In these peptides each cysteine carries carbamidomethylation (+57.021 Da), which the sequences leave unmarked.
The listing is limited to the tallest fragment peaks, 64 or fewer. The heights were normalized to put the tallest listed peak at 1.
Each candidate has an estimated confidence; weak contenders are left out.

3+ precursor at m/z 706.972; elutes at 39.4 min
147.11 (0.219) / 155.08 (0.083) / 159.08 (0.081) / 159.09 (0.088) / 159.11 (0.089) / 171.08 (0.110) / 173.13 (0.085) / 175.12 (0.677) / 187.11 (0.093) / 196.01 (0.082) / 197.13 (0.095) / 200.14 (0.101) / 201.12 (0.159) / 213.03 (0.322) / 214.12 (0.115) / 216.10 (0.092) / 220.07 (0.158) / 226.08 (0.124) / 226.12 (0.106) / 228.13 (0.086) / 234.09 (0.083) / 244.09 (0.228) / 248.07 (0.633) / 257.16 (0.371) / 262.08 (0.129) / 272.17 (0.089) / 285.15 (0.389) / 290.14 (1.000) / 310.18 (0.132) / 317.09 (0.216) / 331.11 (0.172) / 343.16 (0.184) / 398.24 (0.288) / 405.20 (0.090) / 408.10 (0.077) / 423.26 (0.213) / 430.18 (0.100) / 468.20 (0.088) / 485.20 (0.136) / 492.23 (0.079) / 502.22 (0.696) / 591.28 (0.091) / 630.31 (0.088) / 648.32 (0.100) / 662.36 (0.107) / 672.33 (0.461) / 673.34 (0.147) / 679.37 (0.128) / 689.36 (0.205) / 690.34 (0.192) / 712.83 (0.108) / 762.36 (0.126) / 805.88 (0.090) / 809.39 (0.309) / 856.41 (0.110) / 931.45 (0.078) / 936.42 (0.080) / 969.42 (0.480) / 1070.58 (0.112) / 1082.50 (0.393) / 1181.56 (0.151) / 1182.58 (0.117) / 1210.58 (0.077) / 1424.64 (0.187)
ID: SCCTSVNEVICHGIPDDR
Est. probability: 99%
Molecular formula: C83H135N27O32S3
Explained intensity: 59%
Backbone bonds with an ion: 13 of 17
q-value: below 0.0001
Species: Phaeodactylum tricornutum
Neutral mass: 2117.894 Da
Peak assignments:
147.11 (0.219) "?" / 155.08 (0.083) "?" / 159.08 (0.081) "?" / 159.09 (0.088) "?" / 159.11 (0.089) "internal SV-CO" / 171.08 (0.110) "?" / 173.13 (0.085) "?" / 175.12 (0.677) "y1" / 187.11 (0.093) "internal SV" / 196.01 (0.082) "?" / 197.13 (0.095) "?" / 200.14 (0.101) "?" / 201.12 (0.159) "?" / 213.03 (0.322) "?" / 214.12 (0.115) "internal VN" / 216.10 (0.092) "internal NE-CO" / 220.07 (0.158) "a2" / 226.08 (0.124) "internal NE-H2O" / 226.12 (0.106) "?" / 228.13 (0.086) "?" / 234.09 (0.083) "internal CT-CO" / 244.09 (0.228) "internal NE" / 248.07 (0.633) "b2" / 257.16 (0.371) "?" / 262.08 (0.129) "internal CT" / 272.17 (0.089) "?" / 285.15 (0.389) "?" / 290.14 (1.000) "y2" / 310.18 (0.132) "?" / 317.09 (0.216) "?" / 331.11 (0.172) "?" / 343.16 (0.184) "internal VNE" / 398.24 (0.288) "?" / 405.20 (0.090) "y7(2+)" / 408.10 (0.077) "b3" / 423.26 (0.213) "?" / 430.18 (0.100) "?" / 468.20 (0.088) "internal ICHG" / 485.20 (0.136) "y8(2+)" / 492.23 (0.079) "?" / 502.22 (0.696) "y4" / 591.28 (0.091) "y10(2+)" / 630.31 (0.088) "?" / 648.32 (0.100) "?" / 662.36 (0.107) "?" / 672.33 (0.461) "y6" / 673.34 (0.147) "?" / 679.37 (0.128) "?" / 689.36 (0.205) "?" / 690.34 (0.192) "?" / 712.83 (0.108) "y12(2+)" / 762.36 (0.126) "y13(2+)" / 805.88 (0.090) "y14(2+)" / 809.39 (0.309) "y7" / 856.41 (0.110) "y15(2+)" / 931.45 (0.078) "?" / 936.42 (0.080) "y16(2+)" / 969.42 (0.480) "y8" / 1070.58 (0.112) "?" / 1082.50 (0.393) "y9" / 1181.56 (0.151) "y10" / 1182.58 (0.117) "?" / 1210.58 (0.077) "?" / 1424.64 (0.187) "y12"

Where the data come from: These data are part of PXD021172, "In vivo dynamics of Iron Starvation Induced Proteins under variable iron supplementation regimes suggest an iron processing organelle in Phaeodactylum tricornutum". organism=Phaeodactylum tricornutum. Conditions of this sample: material: cells. Proteins were digested with trypsin. These spectra were measured on Q Exactive Plus.